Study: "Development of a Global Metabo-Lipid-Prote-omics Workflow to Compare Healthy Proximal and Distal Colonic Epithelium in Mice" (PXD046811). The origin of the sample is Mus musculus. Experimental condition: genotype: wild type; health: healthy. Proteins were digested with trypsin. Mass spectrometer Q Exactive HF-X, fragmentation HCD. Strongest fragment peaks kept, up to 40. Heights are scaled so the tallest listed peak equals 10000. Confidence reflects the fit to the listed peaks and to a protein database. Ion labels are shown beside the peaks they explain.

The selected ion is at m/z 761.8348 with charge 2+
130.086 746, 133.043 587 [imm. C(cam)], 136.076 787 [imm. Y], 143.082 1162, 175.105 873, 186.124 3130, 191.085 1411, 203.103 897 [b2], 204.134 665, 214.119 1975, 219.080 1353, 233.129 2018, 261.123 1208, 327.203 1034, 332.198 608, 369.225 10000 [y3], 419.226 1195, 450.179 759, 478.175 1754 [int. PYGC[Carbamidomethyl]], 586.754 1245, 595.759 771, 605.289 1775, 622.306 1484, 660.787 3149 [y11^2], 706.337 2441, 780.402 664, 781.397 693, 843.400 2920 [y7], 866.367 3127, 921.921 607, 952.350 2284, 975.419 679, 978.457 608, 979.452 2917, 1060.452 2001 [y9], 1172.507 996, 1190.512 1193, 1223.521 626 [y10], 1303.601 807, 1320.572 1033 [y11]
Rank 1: TTPYGC[Carbamidomethyl]PDFDPPR
Probability: 90%
Molecular formula: C67H95N17O22S
Precursor mass error: -0.5 ppm
Intensity explained: 37%
Bonds covered: 5 of 12
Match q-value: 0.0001
Source protein: Mucin-2 (Muc2, Q80Z19)
Organism: Mus musculus
Precursor neutral mass: 1521.655 Da